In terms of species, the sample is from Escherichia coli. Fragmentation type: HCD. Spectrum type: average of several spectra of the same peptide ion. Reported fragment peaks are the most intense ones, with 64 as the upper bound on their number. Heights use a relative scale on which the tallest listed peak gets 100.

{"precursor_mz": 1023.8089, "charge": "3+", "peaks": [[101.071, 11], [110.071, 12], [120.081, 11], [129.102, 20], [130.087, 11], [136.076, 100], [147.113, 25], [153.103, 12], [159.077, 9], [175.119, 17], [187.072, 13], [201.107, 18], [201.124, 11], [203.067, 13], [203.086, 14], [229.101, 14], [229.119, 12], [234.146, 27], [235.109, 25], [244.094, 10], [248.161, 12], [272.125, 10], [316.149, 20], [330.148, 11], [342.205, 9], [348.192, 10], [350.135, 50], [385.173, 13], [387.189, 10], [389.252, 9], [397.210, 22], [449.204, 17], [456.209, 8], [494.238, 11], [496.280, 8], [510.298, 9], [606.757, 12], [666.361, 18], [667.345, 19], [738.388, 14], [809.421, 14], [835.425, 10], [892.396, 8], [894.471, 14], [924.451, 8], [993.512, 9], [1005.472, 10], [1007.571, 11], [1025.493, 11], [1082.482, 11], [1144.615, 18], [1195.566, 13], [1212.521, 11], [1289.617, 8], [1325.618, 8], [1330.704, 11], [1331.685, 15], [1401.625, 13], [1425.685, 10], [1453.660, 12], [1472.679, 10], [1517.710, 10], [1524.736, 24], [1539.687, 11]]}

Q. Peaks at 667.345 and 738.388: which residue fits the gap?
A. With a residue mass of 71.037, alanine (A) matches the gap of 71.043.

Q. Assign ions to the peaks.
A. y1 = 147.11 | y2 = 248.16 | y4 = 496.28 | y6 = 667.35 | y7 = 738.39 | y8 = 809.42 | y9 = 924.45 | y10 = 1025.49 | y12 = 1289.62 | y14 = 1517.71 | b2 = 187.07 | b3 = 350.14 | b4 = 449.20 | b11 = 1212.52 | b12 = 1325.62 | b13 = 1453.66 | y1-H2O = 129.10 | y1-NH3 = 130.09 | a2 = 159.08 | a13 = 1425.69 | internal-PMT = 330.15 | imm(Q) = 101.07 | imm(F) = 120.08 | imm(Y) = 136.08

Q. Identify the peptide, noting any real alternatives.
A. {"DAYVLAEGQNELQVPMTYTDAAGNTFTK + a sodium ion in place of a proton (+21.982 Da) (site open)": "99%"}